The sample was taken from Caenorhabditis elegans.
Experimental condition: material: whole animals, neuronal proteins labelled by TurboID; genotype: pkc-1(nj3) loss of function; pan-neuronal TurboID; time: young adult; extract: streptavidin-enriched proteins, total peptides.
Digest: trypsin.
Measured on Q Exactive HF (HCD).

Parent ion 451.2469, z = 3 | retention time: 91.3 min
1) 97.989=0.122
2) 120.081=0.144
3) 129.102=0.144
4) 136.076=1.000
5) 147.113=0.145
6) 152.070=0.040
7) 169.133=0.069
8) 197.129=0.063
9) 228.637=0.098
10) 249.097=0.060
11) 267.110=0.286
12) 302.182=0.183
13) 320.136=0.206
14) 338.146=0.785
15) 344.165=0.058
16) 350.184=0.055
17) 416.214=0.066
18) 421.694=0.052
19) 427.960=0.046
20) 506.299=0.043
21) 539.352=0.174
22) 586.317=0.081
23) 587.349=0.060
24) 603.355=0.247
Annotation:
* 147.11 = y1
* 506.30 = y4
* 603.36 = y5
* 302.18 = y5²⁺
* 416.21 = b4
* 586.32 = b6
* 129.10 = y1-H2O
* 539.35 = y5-CH4SO
* 169.13 = PV-CO internal
* 197.13 = PV internal
* 344.17 = PVM(ox) internal
* 136.08 = Y immonium
Match: KSAEIGYPVM(ox)LK
Confidence: probable, 90%
Theoretical neutral mass: 1350.7217 Da
Explained intensity: 54%
Backbone bonds with an ion: 5 of 11
Protein match: Methylcrotonoyl-CoA carboxylase subunit alpha, mitochondrial (mccc-1, O45430)
Protein positions: 164-175
Residues whose order the peaks leave open: K1-E4, I5-G6, V9-L11